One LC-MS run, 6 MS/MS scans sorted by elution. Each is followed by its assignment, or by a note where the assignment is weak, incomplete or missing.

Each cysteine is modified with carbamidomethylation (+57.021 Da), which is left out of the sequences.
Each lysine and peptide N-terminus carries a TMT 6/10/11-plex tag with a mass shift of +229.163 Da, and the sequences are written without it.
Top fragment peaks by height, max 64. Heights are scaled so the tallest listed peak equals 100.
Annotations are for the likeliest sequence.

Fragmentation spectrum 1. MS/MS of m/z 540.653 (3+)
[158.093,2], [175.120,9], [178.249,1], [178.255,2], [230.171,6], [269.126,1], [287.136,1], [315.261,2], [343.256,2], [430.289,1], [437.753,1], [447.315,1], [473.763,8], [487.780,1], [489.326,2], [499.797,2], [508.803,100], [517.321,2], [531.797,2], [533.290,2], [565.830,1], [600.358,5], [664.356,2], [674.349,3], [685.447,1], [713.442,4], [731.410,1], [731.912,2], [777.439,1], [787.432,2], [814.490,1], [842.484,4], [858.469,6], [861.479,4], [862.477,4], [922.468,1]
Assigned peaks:
- y_1-NH3+, 158.093
- y_1+, 175.120
- intact tag, 230.171
- b_6++, 565.830
Possible identities:
- EGKVEEITTR | toss-up, 60%
- none of these | toss-up, 40%

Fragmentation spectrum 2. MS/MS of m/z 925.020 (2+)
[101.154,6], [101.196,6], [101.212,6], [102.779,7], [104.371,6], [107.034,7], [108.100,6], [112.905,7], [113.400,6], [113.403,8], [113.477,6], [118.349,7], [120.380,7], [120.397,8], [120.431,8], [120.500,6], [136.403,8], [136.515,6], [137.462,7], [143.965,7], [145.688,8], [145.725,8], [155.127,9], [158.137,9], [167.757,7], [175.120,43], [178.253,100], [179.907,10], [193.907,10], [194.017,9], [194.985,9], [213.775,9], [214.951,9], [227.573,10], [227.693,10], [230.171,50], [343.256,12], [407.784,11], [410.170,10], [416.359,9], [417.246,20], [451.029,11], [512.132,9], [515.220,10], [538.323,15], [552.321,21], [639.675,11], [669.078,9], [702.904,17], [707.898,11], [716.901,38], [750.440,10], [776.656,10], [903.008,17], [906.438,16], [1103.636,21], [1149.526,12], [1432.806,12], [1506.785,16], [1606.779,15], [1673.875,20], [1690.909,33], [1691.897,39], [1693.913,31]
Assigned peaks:
- y_1+, 175.120
- intact tag, 230.171
- b_1+, 343.256
- y_3+, 417.246
- b_5++, 552.321
- b_8-H2O++, 707.898
- b_8++, 716.901
- y_7+, 906.438
- b_5+, 1103.636
- y_9+, 1149.526
- b_8+, 1432.806
- y_10+, 1506.785
Possible identities:
- IKNECVTEIER | near certain, 98%
From protein: Molybdopterin converting factor, subunit 2 (Dhaf_0984, B8FYF7)
Order taken from the database: N3-E4, V6-E8, I9-E10

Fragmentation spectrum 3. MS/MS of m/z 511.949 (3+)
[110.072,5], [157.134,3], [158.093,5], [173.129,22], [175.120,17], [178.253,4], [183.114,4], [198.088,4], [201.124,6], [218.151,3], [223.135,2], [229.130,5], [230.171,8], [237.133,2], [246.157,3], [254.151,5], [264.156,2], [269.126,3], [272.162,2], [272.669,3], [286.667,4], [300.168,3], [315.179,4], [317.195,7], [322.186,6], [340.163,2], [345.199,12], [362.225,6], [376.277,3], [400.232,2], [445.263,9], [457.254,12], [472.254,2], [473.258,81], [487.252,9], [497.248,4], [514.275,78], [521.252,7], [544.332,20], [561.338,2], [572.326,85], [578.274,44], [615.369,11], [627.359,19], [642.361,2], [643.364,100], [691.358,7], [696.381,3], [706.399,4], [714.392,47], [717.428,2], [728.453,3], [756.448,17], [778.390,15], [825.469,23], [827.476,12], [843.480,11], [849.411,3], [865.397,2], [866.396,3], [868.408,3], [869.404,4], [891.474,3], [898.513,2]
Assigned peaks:
- y_1-NH3+, 158.093
- int IS-CO, 173.129
- y_1+, 175.120
- int IS-H2O, 183.114
- int IS, 201.124
- y_2-NH3+, 229.130
- intact tag, 230.171
- y_2+, 246.157
- int AIS-H2O, 254.151
- int AIS, 272.162
- y_3-NH3+, 300.168
- y_3+, 317.195
- b_1+, 345.199
- y_4-CH4SO+, 400.232
- a_2+, 445.263
- y_5-CH4SO+, 457.254
- b_2+, 473.258
- y_6-CH4SO+, 514.275
- y_5+, 521.252
- a_3+, 544.332
- b_3+, 572.326
- y_6+, 578.274
- a_4+, 615.369
- y_7-CH4SO+, 627.359
- b_4+, 643.364
- y_7+, 691.358
- y_8-CH4SO+, 714.392
- a_5+, 728.453
- b_5+, 756.448
- y_8+, 778.390
- b_6-H2O+, 825.469
- y_9-CH4SO+, 827.476
- b_6+, 843.480
- y_9+, 891.474
- y_10-CH4SO+, 898.513
Possible identities:
- DQVAISLGGM(ox)AAR | near certain, 99%
From protein: Nitrite and sulphite reductase 4Fe-4S region (Dhaf_0868, B8FX45)
Order taken from the database: G9-M10

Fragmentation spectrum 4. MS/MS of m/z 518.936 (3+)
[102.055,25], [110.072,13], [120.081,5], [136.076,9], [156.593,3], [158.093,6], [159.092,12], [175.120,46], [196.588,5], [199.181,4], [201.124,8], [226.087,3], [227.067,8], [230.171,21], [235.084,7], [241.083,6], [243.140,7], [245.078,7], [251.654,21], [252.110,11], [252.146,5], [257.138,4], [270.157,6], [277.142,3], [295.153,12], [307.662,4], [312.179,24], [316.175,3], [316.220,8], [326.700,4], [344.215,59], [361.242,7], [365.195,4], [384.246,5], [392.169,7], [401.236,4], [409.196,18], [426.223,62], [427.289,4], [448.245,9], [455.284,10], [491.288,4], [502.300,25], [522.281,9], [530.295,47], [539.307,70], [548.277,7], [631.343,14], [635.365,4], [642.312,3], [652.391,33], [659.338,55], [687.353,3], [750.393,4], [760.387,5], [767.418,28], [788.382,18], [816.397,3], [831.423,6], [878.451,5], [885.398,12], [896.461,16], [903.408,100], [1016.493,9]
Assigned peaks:
- Imm-E, 102.055
- Imm-H, 110.072
- y_2++, 156.593
- y_1-NH3+, 158.093
- Imm-W, 159.092
- y_1+, 175.120
- int ED-H2O, 227.067
- intact tag, 230.171
- int ED, 245.078
- int NH, 252.110
- y_4++, 270.157
- y_2-NH3+, 295.153
- y_2+, 312.179
- a_1+, 316.220
- y_5++, 326.700
- b_1+, 344.215
- int LNH, 365.195
- y_3-NH3+, 409.196
- y_3+, 426.223
- a_2+, 502.300
- y_4-NH3+, 522.281
- b_2+, 530.295
- y_4+, 539.307
- a_3+, 631.343
- y_5-NH3+, 635.365
- b_3-NH3+, 642.312
- y_5+, 652.391
- b_3+, 659.338
- y_6-NH3+, 750.393
- a_4+, 760.387
- y_6+, 767.418
- b_4+, 788.382
- y_7-H2O+, 878.451
- b_5-H2O+, 885.398
- y_7+, 896.461
- b_5+, 903.408
- b_6+, 1016.493
Possible identities:
- NWEEDLLNHR | near certain, 99%
From protein: Chromosome segregation ATPase-like protein (Dhaf_2035, B8FRF7)
Order taken from the database: none

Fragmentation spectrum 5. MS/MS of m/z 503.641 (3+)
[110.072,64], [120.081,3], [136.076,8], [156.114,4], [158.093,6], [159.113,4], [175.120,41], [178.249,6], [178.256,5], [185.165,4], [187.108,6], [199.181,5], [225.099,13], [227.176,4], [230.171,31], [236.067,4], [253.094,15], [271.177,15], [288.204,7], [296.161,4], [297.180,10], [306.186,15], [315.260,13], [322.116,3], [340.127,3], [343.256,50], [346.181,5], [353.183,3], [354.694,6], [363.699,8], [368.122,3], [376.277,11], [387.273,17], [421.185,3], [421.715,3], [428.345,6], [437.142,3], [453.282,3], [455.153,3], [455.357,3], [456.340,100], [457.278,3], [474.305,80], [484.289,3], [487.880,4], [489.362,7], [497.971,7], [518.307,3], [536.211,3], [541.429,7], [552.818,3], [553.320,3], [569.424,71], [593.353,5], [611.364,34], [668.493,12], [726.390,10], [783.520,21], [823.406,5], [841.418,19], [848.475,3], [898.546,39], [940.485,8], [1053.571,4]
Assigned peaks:
- Imm-H, 110.072
- y_1-NH3+, 158.093
- int SV-CO, 159.113
- y_1+, 175.120
- int SV, 187.108
- int LL-CO, 199.181
- int HS, 225.099
- int LL, 227.176
- intact tag, 230.171
- int DH, 253.094
- y_2-NH3+, 271.177
- y_2+, 288.204
- y_5-H2O++, 297.180
- y_5++, 306.186
- a_1+, 315.260
- int DHS-H2O, 322.116
- int DHS, 340.127
- b_1+, 343.256
- y_6-H2O++, 354.694
- y_6++, 363.699
- int DDH, 368.122
- y_3+, 387.273
- a_2+, 428.345
- int DDHS, 455.153
- b_2+, 456.340
- y_4-NH3+, 457.278
- y_4+, 474.305
- b_7++, 518.307
- a_3+, 541.429
- b_8-H2O++, 552.818
- b_8-H2O++ isotope, 553.320
- b_3+, 569.424
- y_5-H2O+, 593.353
- y_5+, 611.364
- b_4+, 668.493
- y_6+, 726.390
- b_5+, 783.520
- y_7-H2O+, 823.406
- y_7+, 841.418
- b_6+, 898.546
- y_8+, 940.485
- y_9+, 1053.571
Possible identities:
- LLLVDDHSVLR | near certain, 99%
From protein: Stage 0 sporulation protein A homolog (Dhaf_1230, B8G172)
Order taken from the database: none

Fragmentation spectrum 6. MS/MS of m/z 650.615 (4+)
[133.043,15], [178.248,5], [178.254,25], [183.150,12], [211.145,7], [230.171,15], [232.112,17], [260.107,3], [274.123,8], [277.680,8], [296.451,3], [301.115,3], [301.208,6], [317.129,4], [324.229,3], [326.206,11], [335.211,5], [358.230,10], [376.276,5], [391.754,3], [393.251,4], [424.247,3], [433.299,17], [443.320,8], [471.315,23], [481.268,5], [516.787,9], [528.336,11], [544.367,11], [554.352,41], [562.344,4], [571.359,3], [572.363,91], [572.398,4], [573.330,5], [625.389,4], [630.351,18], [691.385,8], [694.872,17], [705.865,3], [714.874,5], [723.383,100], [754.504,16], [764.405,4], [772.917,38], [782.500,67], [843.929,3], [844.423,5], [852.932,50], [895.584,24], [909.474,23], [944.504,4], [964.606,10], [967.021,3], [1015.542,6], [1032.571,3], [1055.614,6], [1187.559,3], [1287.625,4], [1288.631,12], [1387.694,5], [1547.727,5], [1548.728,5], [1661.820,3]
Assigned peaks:
- Imm-C(cam), 133.043
- int PI-CO, 183.150
- int PI, 211.145
- intact tag, 230.171
- int CV-CO, 232.112
- int CV, 260.107
- int LC, 274.123
- int GEN, 301.115
- b_1+, 301.208
- int CVG, 317.129
- int PIL, 324.229
- b_2+, 358.230
- y_1+, 376.276
- y_5++, 424.247
- y_2+, 433.299
- a_3+, 443.320
- b_3+, 471.315
- y_6++, 481.268
- y_7++, 516.787
- a_4+, 544.367
- b_4-H2O+, 554.352
- y_3+, 562.344
- b_4+, 572.363
- y_8++, 573.330
- y_9++, 630.351
- y_4+, 691.385
- y_10++, 694.872
- y_11-NH3++, 714.874
- y_11++, 723.383
- a_6+, 754.504
- y_12-NH3++, 764.405
- y_12++, 772.917
- b_6+, 782.500
- y_13-H2O++, 843.929
- y_13-NH3++, 844.423
- y_13++, 852.932
- b_7+, 895.584
- y_14++, 909.474
- y_6-NH3+, 944.504
- y_7-NH3+, 1015.542
- y_7+, 1032.571
- b_8+, 1055.614
Possible identities:
- AGLTPILCVGENLANREEGK | near certain, 99%
From protein: Triosephosphate isomerase (tpiA, B8FXW1)
Order taken from the database: P5-I6

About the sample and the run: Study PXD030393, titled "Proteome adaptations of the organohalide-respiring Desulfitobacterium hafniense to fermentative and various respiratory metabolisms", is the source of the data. Species of origin: Desulfitobacterium hafniense DCB-2. The sample: strain: DCB-2; material: cells; extract: OFF-Gel peptide fraction; fraction: 03. For digestion, trypsin was used. Mass spectrometer: Orbitrap Fusion Lumos. Fragmentation method: HCD.